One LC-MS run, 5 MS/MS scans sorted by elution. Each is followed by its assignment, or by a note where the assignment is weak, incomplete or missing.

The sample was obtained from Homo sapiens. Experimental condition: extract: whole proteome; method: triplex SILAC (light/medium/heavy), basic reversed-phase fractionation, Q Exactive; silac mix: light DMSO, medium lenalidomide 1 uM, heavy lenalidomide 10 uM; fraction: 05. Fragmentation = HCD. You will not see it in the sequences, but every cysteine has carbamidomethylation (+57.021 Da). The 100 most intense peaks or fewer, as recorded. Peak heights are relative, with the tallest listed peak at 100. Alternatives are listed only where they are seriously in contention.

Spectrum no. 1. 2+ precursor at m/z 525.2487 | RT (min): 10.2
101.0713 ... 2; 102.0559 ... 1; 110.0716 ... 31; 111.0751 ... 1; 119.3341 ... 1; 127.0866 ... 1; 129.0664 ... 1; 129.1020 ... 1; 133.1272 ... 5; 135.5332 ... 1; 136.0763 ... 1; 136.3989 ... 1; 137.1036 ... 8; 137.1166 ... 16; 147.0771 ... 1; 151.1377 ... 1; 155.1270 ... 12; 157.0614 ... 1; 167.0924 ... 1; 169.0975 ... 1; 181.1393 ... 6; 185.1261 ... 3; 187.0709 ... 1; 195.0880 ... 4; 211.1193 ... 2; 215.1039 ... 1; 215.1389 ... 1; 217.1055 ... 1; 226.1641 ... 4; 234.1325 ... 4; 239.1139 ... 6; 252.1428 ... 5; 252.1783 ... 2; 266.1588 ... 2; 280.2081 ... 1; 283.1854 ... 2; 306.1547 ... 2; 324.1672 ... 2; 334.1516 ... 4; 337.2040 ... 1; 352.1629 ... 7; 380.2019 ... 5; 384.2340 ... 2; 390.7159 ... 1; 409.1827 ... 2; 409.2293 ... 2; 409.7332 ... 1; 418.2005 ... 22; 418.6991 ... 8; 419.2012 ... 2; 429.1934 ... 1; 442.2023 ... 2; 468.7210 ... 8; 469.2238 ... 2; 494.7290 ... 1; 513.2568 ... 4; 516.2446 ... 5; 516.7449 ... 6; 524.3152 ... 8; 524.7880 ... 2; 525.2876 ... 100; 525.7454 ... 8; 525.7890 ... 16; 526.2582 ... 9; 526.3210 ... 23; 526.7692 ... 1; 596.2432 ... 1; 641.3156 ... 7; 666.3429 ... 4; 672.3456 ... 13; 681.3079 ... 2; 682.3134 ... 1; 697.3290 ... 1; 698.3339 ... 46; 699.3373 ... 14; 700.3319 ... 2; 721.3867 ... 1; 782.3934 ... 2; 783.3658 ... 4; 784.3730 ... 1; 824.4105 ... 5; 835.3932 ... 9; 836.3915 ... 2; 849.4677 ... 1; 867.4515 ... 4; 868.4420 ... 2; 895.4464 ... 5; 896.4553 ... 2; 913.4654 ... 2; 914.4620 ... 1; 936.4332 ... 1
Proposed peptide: TLHGQETYT
Probability: 60%
Matched peaks:
mz,ion
215.1389,b2 +TL
102.0559,y1-H2O
409.1827,y7-H2O^2
516.2446,precursor-H2O^2
516.7449,precursor-NH3^2
101.0713,imm Q
110.0716,imm H
136.0763,imm Y
111.0751,imm H isotope

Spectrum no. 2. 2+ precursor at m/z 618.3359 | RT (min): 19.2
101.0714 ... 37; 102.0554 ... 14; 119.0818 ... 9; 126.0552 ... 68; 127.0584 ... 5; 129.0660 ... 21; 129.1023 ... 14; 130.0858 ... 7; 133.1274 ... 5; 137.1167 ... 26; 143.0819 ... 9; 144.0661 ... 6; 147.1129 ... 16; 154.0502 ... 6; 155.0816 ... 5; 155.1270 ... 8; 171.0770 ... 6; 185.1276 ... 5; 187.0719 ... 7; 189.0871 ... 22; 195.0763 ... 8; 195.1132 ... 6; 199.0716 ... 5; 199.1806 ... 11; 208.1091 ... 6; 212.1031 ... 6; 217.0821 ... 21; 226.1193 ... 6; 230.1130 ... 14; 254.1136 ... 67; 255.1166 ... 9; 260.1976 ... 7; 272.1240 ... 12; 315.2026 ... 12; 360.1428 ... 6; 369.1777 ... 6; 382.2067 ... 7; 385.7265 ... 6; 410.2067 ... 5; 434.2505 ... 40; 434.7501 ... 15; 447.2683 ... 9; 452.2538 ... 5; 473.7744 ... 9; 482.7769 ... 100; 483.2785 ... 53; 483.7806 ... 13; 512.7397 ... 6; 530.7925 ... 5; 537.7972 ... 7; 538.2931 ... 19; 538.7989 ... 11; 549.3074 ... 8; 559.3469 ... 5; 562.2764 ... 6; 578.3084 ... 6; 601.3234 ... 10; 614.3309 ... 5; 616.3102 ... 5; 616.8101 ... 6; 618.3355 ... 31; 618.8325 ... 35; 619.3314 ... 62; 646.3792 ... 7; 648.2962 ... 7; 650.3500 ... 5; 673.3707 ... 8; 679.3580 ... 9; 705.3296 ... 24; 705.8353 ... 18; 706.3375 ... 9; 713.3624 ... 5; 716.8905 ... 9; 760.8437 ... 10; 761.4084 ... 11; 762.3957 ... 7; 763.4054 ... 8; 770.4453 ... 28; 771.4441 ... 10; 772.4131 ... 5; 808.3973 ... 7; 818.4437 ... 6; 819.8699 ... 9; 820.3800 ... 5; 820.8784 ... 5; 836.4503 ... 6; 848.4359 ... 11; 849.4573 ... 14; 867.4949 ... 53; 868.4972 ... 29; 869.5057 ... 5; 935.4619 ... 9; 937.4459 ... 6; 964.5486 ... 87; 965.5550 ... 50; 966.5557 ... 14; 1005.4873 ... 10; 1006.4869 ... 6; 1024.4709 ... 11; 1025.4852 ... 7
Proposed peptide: (ac)-TQPPPEKTPAK
Probability: 99%
Matched peaks:
mz,ion
147.1129,y1 +K
315.2026,y3 +PA
770.4453,y7
385.7265,y7^2
867.4949,y8 +P
434.2505,y8^2
964.5486,y9 +P
482.7769,y9^2
144.0661,b1 +(ac)-T
272.1240,b2 +Q
369.1777,b3 +P
129.1023,y1-H2O
130.0858,y1-NH3
473.7744,y9-H2O^2
537.7972,y10-H2O^2
538.2931,y10-NH3^2
254.1136,b2-H2O
618.3355,precursor^2
195.1132,internal-PP
226.1193,internal-QP
452.2538,internal-PPEK
549.3074,internal-PPPEK
650.3500,internal-PPPEKT
101.0714,imm Q
102.0554,imm E
255.1166,b2-H2O isotope
434.7501,y8^2 isotope
483.2785,y9^2 isotope
483.7806,y9^2 2nd isotope
538.7989,y10-NH3^2 isotope
618.8325,precursor^2 isotope
771.4441,y7 isotope
868.4972,y8 isotope
869.5057,y8 2nd isotope
965.5550,y9 isotope
966.5557,y9 2nd isotope
Probably co-isolated: ADNSSDSPTTLK, 2+, precursor 618.29. Ions: b2 187.0719, y2 260.1976, y5 559.3469, y6 646.3792, y7 761.4084, y8 848.4359

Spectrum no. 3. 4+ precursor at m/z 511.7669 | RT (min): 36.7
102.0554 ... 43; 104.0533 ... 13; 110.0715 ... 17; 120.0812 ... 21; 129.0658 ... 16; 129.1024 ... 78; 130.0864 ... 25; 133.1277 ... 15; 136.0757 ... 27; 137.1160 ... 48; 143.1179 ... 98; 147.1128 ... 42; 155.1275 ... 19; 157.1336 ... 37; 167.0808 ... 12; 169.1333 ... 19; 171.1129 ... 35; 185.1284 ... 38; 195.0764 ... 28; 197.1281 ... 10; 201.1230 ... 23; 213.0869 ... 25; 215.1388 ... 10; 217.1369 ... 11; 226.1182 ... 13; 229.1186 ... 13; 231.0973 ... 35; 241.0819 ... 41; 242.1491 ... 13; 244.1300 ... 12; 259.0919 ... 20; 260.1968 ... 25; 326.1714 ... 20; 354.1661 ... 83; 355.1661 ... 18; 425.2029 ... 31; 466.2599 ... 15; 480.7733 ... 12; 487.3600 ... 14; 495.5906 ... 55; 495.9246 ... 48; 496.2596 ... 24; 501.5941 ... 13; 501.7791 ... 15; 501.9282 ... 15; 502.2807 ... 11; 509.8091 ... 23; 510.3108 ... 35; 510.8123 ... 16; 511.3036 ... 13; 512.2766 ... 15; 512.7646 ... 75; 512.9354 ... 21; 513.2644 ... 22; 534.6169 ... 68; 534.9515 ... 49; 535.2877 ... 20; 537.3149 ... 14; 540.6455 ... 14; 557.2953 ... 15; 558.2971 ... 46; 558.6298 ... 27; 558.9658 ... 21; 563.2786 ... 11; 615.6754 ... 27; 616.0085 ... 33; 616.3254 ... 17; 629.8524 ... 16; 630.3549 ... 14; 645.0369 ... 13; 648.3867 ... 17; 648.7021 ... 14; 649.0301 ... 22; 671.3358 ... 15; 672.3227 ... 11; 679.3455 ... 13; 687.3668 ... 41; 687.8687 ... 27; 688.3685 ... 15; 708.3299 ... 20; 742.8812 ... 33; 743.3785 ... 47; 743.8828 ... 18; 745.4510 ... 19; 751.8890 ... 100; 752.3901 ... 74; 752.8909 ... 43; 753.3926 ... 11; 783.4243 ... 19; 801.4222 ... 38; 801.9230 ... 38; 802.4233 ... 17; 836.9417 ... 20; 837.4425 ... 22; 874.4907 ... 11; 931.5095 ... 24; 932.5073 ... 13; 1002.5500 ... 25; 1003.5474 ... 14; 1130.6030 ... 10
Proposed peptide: EELAVEDKQAGEEEKVLK
Probability: 99%
Matched peaks:
mz,ion
147.1128,y1 +K
260.1968,y2 +L
487.3600,y4 +KV
745.4510,y6 +EE
874.4907,y7 +E
931.5095,y8 +G
466.2599,y8^2
1002.5500,y9 +A
501.7791,y9^2
1130.6030,y10 +Q
629.8524,y11^2 +K
687.3668,y12^2 +D
751.8890,y13^2 +E
501.5941,y13^3
801.4222,y14^2 +V
534.6169,y14^3
836.9417,y15^2 +A
558.2971,y15^3
259.0919,b2 +EE
129.1024,y1-H2O
130.0864,y1-NH3
557.2953,y10-NH3^2
742.8812,y13-H2O^2
743.3785,y13-NH3^2
241.0819,b2-H2O
354.1661,b3-H2O
425.2029,b4-H2O
102.0554,a1
231.0973,a2
129.0658,internal-AG
143.1179,internal-AV-CO
157.1336,internal-LA-CO
171.1129,internal-AV
185.1284,internal-LA
201.1230,internal-VE-CO
229.1186,internal-VE
244.1300,internal-DK
355.1661,b3-H2O isotope
501.9282,y13^3 isotope
502.2807,y9^2 isotope
534.9515,y14^3 isotope
535.2877,y14^3 2nd isotope
558.6298,y15^3 isotope
558.9658,y15^3 2nd isotope
630.3549,y11^2 isotope
687.8687,y12^2 isotope
688.3685,y12^2 2nd isotope
743.8828,y13-NH3^2 isotope
752.3901,y13^2 isotope
752.8909,y13^2 2nd isotope
753.3926,y13^2 3rd isotope
801.9230,y14^2 isotope
802.4233,y14^2 2nd isotope
837.4425,y15^2 isotope
932.5073,y8 isotope
1003.5474,y9 isotope

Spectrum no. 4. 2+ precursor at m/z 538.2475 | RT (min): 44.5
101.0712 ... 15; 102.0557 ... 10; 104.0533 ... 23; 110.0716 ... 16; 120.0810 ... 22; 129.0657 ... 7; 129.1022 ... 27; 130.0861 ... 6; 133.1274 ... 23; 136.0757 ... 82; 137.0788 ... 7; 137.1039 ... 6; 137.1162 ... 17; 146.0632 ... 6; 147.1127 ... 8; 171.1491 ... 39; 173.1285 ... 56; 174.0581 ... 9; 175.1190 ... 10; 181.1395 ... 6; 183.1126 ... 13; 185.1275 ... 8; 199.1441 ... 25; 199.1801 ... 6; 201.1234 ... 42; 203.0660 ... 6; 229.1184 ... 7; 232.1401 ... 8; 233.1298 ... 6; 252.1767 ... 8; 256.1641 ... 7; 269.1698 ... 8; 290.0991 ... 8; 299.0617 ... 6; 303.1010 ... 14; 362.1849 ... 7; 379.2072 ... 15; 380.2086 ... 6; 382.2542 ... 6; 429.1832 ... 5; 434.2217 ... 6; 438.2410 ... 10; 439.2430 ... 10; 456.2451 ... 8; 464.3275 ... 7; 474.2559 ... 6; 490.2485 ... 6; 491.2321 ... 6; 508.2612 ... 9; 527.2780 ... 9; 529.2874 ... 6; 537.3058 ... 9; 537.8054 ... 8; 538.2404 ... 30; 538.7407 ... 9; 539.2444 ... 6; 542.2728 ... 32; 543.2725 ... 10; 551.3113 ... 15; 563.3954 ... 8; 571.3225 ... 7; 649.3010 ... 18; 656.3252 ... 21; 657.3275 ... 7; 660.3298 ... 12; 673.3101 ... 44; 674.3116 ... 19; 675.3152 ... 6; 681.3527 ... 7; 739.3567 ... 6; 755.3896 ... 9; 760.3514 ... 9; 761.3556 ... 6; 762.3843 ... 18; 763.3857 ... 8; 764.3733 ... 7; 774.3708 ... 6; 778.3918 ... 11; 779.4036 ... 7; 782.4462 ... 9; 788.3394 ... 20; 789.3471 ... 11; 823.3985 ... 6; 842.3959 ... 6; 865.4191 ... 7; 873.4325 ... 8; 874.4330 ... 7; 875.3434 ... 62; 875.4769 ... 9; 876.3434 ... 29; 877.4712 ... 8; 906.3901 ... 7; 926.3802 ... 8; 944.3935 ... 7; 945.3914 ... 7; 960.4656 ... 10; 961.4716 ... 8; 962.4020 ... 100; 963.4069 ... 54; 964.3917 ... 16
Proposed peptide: ISSDMYFGR
Probability: 99%
Matched peaks:
mz,ion
175.1190,y1 +R
232.1401,y2 +G
379.2072,y3 +F
542.2728,y4 +Y
673.3101,y5 +M
788.3394,y6 +D
962.4020,y8 +SS
201.1234,b2 +IS
362.1849,y3-NH3
429.1832,y7-H2O^2
944.3935,y8-H2O
183.1126,b2-H2O
173.1285,a2
290.0991,internal-SSD
104.0533,imm M
120.0810,imm F
136.0757,imm Y
137.0788,imm Y isotope
380.2086,y3 isotope
543.2725,y4 isotope
674.3116,y5 isotope
675.3152,y5 2nd isotope
789.3471,y6 isotope
945.3914,y8-H2O isotope
963.4069,y8 isotope

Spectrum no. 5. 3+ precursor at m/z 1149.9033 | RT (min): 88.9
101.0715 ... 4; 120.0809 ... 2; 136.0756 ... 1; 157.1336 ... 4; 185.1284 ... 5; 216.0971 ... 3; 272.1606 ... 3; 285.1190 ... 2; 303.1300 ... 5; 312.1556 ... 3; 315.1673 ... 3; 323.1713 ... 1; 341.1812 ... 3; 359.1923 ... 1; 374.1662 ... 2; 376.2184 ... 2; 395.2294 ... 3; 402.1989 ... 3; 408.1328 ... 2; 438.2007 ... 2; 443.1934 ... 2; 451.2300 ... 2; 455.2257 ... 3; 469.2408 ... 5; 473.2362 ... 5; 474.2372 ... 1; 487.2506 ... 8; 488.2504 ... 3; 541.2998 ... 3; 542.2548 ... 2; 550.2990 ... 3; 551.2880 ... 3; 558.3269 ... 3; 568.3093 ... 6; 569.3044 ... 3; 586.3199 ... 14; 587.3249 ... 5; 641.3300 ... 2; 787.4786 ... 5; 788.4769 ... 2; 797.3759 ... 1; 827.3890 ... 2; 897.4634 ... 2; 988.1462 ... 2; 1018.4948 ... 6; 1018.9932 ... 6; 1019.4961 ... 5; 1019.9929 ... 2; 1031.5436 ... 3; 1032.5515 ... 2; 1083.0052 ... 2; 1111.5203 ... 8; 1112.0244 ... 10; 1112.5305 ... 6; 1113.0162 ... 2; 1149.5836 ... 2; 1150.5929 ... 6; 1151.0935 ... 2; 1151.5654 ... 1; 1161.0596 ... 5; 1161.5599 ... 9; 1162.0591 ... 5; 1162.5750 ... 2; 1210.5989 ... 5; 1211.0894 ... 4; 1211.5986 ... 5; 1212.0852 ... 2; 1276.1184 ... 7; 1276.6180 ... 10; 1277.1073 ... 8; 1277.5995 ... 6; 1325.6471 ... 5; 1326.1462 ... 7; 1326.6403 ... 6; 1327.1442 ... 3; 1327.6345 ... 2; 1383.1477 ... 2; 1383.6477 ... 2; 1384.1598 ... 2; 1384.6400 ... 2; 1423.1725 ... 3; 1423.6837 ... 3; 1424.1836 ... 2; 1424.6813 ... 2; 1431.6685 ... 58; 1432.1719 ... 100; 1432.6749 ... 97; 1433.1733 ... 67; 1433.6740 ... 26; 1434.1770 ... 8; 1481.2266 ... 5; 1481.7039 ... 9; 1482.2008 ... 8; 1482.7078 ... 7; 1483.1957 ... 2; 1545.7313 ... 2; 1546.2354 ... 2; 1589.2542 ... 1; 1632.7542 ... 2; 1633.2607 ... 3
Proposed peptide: ALSSQVPDVMVVGEPTLMGGEFGDEDERLITR
Probability: 99%
Matched peaks:
mz,ion
787.4786,y6
1031.5436,y8 +ED
797.3759,y14^2
1018.4948,y18^2
1083.0052,y19^2 +E
1111.5203,y20^2 +G
1161.0596,y21^2 +V
1210.5989,y22^2 +V
1276.1184,y23^2 +M
1325.6471,y24^2 +V
1383.1477,y25^2 +D
1431.6685,y26^2 +P
1481.2266,y27^2 +V
185.1284,b2 +AL
272.1606,b3 +S
359.1923,b4 +S
487.2506,b5 +Q
586.3199,b6 +V
897.4634,b9 +PDV
1423.1725,y26-NH3^2
341.1812,b4-H2O
469.2408,b5-H2O
568.3093,b6-H2O
157.1336,a2
558.3269,a6
216.0971,internal-SQ
285.1190,internal-SSQ-H2O
303.1300,internal-SSQ
312.1556,internal-VPD
315.1673,internal-SQV
402.1989,internal-SSQV
443.1934,internal-PDVM
641.3300,internal-PDVMVV
101.0715,imm Q
120.0809,imm F
488.2504,b5 isotope
587.3249,b6 isotope
788.4769,y6 isotope
1018.9932,y18^2 isotope
1019.4961,y18^2 2nd isotope
1019.9929,y18^2 3rd isotope
1032.5515,y8 isotope
1112.0244,y20^2 isotope
1112.5305,y20^2 2nd isotope
1161.5599,y21^2 isotope
1162.0591,y21^2 2nd isotope
1276.6180,y23^2 isotope
1326.1462,y24^2 isotope
1326.6403,y24^2 2nd isotope
1327.1442,y24^2 3rd isotope
1383.6477,y25^2 isotope
1384.1598,y25^2 2nd isotope
1423.6837,y26-NH3^2 isotope
1424.1836,y26-NH3^2 2nd isotope
1424.6813,y26-NH3^2 3rd isotope
1432.1719,y26^2 isotope
1432.6749,y26^2 2nd isotope
1433.1733,y26^2 3rd isotope